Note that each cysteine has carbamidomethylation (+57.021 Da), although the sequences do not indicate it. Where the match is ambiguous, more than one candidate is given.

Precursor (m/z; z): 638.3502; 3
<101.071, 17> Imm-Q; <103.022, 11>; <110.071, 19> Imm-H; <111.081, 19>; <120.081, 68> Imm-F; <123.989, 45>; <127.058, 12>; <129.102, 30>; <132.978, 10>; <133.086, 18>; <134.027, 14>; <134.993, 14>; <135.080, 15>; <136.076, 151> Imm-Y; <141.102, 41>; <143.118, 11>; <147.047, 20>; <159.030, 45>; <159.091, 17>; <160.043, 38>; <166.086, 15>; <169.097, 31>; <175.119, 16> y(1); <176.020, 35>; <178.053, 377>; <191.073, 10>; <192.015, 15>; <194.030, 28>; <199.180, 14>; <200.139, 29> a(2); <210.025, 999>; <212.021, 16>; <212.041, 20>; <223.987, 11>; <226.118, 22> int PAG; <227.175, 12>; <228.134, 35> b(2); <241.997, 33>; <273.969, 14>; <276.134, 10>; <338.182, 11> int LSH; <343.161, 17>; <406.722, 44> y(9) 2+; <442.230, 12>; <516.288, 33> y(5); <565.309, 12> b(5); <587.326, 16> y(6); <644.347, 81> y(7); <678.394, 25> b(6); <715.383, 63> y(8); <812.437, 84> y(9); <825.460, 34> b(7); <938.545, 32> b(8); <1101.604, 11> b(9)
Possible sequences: {"VQLSHLFLYPAGAGQVGR": "high"}
Molecular formula: C88H137N25O23
Calculated monoisotopic mass: 1912.0319 Da
Mass error: -1.6 ppm
Share of listed intensity explained: 28%
Precursor neutral mass: 1912.029 Da
Order not shown by the fragments: V1-Q2, L3-H5, G14-G17

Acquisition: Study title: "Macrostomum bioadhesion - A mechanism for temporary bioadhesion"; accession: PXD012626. The sample originates from Macrostomum lignano. Experimental condition: strain: DV1; material: adhesive footprints. enzyme=trypsin. Recorded with HCD fragmentation (instrument: Q Exactive).